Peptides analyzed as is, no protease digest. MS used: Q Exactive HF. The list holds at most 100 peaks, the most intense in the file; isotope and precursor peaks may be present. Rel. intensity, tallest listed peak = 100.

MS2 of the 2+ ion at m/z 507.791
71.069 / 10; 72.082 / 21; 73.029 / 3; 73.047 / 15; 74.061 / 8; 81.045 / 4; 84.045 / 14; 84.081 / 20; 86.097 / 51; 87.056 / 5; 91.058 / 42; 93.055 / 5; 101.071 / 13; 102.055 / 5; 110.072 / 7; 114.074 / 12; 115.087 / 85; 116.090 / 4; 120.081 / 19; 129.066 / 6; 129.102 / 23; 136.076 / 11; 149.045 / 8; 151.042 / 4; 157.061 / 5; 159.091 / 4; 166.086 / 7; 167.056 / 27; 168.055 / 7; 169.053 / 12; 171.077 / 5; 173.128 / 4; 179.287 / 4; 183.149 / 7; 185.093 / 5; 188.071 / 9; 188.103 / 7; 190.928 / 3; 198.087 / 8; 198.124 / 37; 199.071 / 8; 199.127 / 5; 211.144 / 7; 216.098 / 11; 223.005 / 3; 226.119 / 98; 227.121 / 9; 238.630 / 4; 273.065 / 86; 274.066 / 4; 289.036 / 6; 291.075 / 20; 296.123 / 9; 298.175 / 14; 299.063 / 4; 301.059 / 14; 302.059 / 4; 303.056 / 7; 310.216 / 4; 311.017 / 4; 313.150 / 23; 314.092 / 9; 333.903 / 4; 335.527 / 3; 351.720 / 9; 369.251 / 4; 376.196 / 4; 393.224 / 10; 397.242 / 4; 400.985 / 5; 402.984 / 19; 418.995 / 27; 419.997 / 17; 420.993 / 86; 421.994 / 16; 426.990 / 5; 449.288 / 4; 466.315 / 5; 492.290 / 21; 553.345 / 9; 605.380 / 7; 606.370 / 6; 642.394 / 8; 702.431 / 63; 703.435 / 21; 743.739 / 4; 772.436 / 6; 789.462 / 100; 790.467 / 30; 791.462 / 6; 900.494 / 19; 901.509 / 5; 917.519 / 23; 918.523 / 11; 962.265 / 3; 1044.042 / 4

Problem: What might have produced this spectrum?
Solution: PQSPIVRAF (0.99)

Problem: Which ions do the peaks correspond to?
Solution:
789.462  y7
226.119  b2
702.431  y6
86.097  L/I immonium
198.124  a2
790.467  y7 isotope
917.519  y8
313.150  b3
492.290  y4
703.435  y6 isotope
72.082  V immonium
120.081  F immonium
900.494  y8-NH3
298.175  int SPI
84.045  Q-NH3 immonium
101.071  Q immonium
918.523  y8 isotope
393.224  y3
296.123  b3-NH3
227.121  b2 isotope
351.720  y6++
166.086  y1
605.380  y5
772.436  y7-NH3
199.127  a2 isotope
466.315  int PIVR
397.242  int SPIV
376.196  y3-NH3